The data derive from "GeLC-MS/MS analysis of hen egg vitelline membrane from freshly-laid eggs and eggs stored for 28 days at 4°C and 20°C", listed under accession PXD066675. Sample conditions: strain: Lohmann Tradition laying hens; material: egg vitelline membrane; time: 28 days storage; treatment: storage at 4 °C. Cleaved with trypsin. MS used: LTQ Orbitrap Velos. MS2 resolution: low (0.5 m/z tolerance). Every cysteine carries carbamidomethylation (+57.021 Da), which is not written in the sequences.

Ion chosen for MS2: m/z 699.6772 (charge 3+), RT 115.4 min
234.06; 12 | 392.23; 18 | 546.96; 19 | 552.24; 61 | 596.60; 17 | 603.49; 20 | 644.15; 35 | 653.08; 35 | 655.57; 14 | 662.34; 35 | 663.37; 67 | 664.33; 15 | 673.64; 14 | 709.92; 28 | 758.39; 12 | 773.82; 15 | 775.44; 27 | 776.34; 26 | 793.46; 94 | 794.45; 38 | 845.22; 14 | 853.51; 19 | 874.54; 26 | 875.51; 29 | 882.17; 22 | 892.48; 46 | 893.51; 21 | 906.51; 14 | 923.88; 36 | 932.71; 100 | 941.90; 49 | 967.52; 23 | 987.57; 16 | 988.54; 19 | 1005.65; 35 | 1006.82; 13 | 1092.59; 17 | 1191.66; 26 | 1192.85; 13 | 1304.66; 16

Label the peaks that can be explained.
234.06 (y2), 392.23 (y4), 546.96 (y10 2+), 552.24 (y5), 596.60 (b11 2+), 603.49 (y11 2+), 644.15 (b12-H2O 2+ or y12-H2O 2+), 653.08 (y12 2+ or b12 2+), 662.34 (y6-H2O), 663.37 (y6-NH3), 664.33 (y6-NH3 13C), 773.82 (b14 2+), 775.44 (b7-H2O or y7-H2O), 793.46 (y7), 794.45 (y7 13C), 853.51 (b15 2+), 874.54 (b8-H2O), 882.17 (b16 2+), 892.48 (b8), 893.51 (b8 13C), 906.51 (y8), 923.88 (b17-H2O 2+), 932.71 (b17 2+), 941.90 (y17 2+), 987.57 (b9-H2O), 988.54 (b9-NH3), 1005.65 (b9), 1006.82 (b9 13C), 1092.59 (y10), 1191.66 (b11), 1192.85 (b11 13C), 1304.66 (b12 or y12)

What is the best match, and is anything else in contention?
{"NTDDTFVVIGEIIQCGTSK": "99%"}

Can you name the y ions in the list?
y2, y4, y5, y7, y8, y10, y11 and y17.

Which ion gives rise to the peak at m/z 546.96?
The peak at m/z 546.96 is y10 2+: the last 10 residues (GEIIQCGTSK), charge 2+.